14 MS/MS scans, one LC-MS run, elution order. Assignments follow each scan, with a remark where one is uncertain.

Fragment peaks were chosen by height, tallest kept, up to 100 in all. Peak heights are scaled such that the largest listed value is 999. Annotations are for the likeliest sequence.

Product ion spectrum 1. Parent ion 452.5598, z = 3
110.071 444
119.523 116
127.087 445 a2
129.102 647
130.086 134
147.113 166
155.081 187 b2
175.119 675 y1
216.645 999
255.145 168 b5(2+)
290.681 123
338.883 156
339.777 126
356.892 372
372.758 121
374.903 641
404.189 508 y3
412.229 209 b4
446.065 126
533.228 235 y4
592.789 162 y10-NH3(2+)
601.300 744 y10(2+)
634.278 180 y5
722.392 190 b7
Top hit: GPTRPVNTENDR - confident, 98%
Bond coverage: 7 of 11

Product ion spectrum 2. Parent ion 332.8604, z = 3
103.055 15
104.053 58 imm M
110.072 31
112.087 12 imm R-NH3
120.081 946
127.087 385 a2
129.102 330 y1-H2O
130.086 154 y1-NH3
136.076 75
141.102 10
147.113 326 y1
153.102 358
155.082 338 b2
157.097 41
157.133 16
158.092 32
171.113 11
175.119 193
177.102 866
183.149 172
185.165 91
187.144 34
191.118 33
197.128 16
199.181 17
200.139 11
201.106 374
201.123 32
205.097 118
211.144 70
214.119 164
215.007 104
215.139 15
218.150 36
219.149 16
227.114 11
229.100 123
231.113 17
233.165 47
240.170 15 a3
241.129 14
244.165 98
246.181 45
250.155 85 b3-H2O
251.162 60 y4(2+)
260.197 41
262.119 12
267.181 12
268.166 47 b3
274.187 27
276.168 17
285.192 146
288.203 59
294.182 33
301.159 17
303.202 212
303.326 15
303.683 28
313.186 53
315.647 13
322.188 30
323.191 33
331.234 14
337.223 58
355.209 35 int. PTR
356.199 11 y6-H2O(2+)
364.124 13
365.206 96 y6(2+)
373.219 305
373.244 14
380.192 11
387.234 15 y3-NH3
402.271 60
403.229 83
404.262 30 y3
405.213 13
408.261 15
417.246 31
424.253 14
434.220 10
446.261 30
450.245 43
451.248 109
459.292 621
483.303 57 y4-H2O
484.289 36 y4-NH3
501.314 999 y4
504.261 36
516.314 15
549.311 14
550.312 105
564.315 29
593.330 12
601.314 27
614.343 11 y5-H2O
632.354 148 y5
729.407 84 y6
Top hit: GPIPMPTRK - confident, 99%
Bond coverage: 6 of 8

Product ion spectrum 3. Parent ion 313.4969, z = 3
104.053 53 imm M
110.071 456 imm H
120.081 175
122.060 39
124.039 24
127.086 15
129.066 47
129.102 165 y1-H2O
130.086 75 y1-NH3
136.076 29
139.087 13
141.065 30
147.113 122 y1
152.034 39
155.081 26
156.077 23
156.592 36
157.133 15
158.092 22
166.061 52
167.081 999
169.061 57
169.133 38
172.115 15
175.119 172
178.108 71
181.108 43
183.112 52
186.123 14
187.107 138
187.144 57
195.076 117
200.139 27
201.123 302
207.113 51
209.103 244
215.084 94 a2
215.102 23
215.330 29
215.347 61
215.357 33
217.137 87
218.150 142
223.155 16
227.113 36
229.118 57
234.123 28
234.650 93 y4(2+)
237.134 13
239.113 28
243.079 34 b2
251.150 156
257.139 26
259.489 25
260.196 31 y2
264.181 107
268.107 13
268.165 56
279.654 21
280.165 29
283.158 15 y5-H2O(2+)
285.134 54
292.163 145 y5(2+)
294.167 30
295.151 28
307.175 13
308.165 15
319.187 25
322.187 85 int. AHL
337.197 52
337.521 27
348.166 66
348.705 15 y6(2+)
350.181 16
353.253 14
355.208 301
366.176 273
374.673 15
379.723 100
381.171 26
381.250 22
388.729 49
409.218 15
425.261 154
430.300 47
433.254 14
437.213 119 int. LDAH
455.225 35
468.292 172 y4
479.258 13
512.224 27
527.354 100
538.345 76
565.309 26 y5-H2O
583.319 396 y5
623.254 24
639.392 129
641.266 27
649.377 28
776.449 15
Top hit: [Gln->pyro-Glu]-QMLDAHLK - leaning, 70%

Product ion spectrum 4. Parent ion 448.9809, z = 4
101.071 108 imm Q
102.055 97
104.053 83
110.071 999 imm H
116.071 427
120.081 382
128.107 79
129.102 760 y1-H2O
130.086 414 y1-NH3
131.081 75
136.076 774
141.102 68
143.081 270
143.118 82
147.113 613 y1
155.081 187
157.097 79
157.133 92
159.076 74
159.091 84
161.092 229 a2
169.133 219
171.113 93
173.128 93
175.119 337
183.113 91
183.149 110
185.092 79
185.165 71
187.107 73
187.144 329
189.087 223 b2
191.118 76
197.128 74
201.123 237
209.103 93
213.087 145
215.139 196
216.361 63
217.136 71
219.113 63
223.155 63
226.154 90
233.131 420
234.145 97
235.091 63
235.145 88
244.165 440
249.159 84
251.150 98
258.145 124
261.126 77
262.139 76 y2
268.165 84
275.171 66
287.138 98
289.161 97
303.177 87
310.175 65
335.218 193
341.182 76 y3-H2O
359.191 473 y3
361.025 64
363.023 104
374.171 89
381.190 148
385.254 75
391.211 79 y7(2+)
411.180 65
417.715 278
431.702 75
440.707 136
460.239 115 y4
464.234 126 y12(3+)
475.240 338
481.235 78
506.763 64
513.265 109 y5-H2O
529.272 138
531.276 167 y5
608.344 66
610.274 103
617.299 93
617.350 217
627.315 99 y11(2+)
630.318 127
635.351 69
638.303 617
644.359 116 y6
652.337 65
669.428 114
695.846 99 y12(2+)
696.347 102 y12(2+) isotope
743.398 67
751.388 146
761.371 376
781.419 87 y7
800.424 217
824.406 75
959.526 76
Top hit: STTLHAC[Carbamidomethyl]LQHIATPDK - confident, 99%
Bond coverage: 10 of 15

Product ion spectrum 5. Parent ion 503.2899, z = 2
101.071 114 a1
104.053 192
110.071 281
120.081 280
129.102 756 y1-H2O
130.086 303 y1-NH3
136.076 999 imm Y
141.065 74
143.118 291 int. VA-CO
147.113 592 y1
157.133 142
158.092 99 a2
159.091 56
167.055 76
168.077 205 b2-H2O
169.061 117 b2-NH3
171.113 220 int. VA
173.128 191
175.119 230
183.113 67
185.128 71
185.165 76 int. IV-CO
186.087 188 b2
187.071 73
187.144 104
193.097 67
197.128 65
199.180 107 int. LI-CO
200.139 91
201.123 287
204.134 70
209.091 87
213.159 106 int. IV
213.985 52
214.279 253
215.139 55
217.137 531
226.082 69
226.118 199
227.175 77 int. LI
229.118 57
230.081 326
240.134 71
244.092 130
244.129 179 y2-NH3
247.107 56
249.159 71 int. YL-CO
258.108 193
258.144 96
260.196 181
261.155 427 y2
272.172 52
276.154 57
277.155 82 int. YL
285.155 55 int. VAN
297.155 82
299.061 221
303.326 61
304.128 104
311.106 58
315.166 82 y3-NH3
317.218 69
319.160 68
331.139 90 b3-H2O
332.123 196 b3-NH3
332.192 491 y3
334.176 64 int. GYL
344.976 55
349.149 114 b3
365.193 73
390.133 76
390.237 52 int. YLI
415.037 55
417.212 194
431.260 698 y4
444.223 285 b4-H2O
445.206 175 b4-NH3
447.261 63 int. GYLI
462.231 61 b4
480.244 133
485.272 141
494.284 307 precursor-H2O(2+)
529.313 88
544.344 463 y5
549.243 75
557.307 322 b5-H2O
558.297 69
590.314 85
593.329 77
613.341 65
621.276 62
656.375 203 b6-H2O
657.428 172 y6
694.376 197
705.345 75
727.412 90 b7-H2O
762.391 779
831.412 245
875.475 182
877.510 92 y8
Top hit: QGYLIVANK - confident, 99%
Bond coverage: 8 of 8

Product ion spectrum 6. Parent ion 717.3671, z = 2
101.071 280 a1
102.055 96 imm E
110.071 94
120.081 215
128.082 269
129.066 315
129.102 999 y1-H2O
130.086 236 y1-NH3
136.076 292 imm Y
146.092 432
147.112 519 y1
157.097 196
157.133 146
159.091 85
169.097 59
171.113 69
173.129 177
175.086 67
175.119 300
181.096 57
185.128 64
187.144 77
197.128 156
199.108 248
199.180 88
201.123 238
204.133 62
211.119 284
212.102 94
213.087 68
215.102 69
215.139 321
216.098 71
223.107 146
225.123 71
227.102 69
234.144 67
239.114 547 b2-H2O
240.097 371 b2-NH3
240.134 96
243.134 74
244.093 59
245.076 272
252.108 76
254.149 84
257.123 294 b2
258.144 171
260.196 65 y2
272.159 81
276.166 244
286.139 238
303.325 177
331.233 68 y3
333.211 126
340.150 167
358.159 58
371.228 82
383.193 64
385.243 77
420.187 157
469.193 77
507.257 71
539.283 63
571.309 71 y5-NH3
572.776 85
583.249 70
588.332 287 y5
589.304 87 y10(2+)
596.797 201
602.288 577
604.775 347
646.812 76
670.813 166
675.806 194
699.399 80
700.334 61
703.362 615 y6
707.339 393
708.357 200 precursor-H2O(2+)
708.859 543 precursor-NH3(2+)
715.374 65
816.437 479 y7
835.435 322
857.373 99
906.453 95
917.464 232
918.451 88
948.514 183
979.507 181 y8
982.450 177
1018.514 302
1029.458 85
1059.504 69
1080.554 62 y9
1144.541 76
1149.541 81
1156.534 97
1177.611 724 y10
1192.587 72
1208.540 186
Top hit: QQPTYLDQEALK - tentative, 50%; alternatively QQPTYIDQEALK - tentative, 50%

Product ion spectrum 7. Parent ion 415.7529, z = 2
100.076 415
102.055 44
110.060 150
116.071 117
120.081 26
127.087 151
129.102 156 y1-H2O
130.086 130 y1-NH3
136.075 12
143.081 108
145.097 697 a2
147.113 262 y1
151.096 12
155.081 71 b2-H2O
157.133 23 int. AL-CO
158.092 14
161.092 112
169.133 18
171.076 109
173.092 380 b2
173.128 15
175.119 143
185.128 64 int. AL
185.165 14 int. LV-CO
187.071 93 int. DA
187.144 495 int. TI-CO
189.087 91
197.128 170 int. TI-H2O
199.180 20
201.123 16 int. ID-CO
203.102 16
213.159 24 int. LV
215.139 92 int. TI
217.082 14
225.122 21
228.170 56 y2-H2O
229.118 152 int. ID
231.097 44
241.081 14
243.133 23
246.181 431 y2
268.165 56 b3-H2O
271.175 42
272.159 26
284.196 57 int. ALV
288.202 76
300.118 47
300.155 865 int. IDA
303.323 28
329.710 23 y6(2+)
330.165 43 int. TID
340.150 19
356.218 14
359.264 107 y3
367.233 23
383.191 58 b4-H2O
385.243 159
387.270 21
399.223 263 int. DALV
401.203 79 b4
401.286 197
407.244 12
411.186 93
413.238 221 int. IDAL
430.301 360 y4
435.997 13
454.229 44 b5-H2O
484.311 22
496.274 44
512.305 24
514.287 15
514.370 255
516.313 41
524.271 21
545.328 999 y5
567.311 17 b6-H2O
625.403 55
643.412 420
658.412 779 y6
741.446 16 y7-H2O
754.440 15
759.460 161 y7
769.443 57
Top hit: ATIDALVK - confident, 98%
Bond coverage: 7 of 7

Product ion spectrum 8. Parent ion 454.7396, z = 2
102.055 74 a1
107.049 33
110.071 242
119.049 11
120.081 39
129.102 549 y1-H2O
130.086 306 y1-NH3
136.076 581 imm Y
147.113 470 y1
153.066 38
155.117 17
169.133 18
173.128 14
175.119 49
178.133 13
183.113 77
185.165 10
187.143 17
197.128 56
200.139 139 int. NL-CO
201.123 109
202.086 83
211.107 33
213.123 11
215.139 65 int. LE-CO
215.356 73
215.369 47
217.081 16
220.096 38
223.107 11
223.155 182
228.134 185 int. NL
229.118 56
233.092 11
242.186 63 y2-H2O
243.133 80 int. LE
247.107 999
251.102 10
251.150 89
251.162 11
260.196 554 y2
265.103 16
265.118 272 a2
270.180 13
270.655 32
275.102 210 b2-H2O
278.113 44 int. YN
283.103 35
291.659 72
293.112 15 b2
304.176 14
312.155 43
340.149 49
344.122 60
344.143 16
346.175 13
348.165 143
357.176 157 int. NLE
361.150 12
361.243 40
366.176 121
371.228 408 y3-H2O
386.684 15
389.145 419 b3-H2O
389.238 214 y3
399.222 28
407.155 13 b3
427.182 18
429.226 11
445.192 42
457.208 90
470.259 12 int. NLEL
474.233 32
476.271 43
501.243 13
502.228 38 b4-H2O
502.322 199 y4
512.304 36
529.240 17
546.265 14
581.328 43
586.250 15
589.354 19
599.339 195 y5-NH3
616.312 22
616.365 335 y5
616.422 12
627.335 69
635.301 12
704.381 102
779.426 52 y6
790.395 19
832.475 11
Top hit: EYNLELK - fairly confident, 95%
Bond coverage: 6 of 6

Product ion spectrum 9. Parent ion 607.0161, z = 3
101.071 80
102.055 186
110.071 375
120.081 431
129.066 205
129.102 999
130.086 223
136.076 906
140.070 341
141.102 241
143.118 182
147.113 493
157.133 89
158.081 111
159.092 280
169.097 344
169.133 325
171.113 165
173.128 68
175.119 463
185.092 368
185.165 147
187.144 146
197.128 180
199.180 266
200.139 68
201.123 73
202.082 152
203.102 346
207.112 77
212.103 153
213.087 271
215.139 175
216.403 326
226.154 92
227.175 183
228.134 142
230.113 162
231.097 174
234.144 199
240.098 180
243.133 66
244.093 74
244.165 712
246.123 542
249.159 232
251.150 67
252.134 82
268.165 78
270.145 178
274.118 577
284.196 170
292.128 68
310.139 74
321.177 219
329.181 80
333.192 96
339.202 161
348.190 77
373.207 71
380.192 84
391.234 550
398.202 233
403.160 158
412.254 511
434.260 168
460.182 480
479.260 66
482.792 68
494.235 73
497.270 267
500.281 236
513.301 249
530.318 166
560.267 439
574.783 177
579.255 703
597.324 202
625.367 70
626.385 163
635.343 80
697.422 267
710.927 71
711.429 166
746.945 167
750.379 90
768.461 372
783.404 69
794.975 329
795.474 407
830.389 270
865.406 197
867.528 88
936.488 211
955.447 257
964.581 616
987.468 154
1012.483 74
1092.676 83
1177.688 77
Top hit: none found

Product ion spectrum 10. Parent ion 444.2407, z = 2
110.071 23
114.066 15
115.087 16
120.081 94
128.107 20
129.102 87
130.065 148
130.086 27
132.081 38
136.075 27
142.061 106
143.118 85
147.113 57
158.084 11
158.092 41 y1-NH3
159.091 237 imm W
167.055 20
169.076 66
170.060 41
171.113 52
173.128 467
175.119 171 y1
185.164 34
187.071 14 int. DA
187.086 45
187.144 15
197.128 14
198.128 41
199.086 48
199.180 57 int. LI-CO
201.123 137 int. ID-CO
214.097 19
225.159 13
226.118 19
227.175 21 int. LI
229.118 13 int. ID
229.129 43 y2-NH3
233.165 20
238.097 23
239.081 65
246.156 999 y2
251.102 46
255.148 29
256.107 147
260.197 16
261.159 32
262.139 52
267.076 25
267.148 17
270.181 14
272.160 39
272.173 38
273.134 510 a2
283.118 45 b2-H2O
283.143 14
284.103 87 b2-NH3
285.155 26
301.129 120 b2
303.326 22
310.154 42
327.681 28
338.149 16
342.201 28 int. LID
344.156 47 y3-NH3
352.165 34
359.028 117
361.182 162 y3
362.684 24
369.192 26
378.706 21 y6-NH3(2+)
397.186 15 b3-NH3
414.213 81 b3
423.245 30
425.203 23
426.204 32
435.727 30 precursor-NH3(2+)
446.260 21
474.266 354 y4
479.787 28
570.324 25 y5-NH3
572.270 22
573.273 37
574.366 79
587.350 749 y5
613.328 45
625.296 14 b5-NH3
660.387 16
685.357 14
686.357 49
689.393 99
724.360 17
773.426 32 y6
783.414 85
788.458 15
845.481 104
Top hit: NWLIDAR - fairly confident, 95%
Bond coverage: 6 of 6

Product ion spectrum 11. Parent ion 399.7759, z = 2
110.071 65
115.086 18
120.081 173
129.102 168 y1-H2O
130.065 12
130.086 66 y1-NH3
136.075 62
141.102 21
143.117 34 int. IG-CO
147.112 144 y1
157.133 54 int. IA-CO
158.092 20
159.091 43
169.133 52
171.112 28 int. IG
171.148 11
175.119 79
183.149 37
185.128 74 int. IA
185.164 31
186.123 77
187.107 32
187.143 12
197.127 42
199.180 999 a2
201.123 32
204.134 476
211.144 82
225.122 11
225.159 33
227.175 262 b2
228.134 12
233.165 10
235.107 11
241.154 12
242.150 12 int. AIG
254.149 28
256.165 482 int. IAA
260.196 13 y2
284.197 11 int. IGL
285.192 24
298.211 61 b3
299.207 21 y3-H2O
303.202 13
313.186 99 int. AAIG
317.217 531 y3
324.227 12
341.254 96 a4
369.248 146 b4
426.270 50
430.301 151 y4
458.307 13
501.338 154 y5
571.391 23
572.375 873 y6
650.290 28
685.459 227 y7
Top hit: LIAAIGLK - confident, 98%
Bond coverage: 7 of 7

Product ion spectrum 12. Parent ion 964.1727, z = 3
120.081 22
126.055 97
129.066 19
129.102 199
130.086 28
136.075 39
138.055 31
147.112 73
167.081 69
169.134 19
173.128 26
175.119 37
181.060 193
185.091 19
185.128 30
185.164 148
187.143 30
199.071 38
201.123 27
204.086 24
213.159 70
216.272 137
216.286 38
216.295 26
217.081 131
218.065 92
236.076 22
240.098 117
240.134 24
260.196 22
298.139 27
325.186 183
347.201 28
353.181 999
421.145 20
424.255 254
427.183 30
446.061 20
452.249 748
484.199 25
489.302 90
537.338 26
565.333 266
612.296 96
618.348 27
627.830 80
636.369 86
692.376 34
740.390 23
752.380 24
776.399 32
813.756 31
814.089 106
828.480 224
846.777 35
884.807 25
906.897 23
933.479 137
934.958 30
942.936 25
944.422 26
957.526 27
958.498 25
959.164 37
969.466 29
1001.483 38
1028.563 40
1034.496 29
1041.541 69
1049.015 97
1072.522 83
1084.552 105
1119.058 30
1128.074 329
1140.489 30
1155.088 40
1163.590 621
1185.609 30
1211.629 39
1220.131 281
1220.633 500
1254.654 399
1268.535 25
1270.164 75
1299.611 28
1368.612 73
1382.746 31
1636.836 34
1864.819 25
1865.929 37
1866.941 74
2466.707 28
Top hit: unknown

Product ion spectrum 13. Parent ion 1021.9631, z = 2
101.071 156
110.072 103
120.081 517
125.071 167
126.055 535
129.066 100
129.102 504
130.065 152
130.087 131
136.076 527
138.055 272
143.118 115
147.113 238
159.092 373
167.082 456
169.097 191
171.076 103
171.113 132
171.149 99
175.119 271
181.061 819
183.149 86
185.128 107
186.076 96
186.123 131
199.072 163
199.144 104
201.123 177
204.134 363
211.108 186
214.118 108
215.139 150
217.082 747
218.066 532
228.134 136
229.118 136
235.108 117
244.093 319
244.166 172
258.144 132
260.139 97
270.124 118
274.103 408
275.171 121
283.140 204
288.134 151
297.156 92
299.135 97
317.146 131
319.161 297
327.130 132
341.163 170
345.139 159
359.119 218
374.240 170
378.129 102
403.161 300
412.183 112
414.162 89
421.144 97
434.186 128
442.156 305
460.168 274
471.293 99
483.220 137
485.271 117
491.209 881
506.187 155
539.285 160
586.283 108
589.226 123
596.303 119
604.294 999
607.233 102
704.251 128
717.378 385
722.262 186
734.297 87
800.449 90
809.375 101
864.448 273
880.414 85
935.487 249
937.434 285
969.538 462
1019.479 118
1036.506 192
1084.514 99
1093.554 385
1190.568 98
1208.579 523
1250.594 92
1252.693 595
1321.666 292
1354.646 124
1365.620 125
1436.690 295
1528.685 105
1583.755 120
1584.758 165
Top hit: unknown

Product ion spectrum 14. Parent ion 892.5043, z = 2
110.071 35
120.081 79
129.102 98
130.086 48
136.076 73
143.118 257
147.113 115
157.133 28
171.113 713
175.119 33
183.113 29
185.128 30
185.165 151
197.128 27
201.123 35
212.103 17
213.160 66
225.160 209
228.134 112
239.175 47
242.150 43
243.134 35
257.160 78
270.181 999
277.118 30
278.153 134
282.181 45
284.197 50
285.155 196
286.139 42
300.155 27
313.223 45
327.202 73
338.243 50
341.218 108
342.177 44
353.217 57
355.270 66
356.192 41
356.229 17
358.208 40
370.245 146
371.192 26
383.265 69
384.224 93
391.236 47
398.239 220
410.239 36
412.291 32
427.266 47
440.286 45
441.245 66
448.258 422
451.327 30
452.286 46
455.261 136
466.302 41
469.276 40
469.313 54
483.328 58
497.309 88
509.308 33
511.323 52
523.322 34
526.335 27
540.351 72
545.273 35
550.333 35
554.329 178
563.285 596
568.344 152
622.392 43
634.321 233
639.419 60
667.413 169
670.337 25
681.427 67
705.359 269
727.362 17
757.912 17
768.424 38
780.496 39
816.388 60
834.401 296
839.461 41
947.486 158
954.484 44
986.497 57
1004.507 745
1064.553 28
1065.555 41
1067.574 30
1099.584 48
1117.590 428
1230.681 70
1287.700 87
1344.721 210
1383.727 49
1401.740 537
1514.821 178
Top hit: no reliable match

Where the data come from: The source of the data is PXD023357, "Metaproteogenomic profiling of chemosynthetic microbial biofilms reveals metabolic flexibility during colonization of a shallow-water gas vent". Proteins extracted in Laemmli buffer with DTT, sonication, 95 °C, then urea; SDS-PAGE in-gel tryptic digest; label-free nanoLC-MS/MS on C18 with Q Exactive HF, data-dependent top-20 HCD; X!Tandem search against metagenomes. Sample details: organism: microbial mat metagenome (Epsilon- and Gammaproteobacteria); material: filamentous microbial biofilm; setting: shallow-water marine gas vent, about 3 m depth; extract: total protein, Laemmli buffer and urea, in-gel trypsin digest; method: label-free nanoLC-MS/MS, C18, Q Exactive HF, data-dependent acquisition. Enzymatic digestion was performed using trypsin.